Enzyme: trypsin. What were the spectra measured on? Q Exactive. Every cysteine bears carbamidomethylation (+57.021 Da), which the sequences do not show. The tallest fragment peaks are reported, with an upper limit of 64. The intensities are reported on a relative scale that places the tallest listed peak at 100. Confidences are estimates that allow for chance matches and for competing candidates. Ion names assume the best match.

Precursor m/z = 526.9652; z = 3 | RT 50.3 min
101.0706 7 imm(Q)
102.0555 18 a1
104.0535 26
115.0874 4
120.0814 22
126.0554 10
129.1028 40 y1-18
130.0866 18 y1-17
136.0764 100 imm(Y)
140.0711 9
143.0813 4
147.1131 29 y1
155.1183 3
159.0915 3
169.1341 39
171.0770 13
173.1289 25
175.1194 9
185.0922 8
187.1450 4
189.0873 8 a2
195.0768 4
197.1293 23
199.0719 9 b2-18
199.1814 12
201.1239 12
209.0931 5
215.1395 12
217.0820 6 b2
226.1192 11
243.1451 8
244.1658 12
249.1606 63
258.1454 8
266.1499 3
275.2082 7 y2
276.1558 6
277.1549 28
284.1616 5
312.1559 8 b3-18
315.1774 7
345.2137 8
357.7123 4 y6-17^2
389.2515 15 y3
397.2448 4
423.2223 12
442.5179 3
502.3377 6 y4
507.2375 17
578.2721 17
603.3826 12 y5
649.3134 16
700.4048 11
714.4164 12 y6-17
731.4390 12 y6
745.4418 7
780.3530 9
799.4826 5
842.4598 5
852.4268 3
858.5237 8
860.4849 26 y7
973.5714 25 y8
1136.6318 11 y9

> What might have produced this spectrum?
* ESILYLEQTLNKK (99%)
Likely interfering peptide: M(ox)KPTLLVMAAGMGSR (3+, m/z 526.95): y1 at 175.1194, y5 at 507.2375, y6 at 578.2721, y7 at 649.3134, b6 at 700.4048, y8 at 780.3530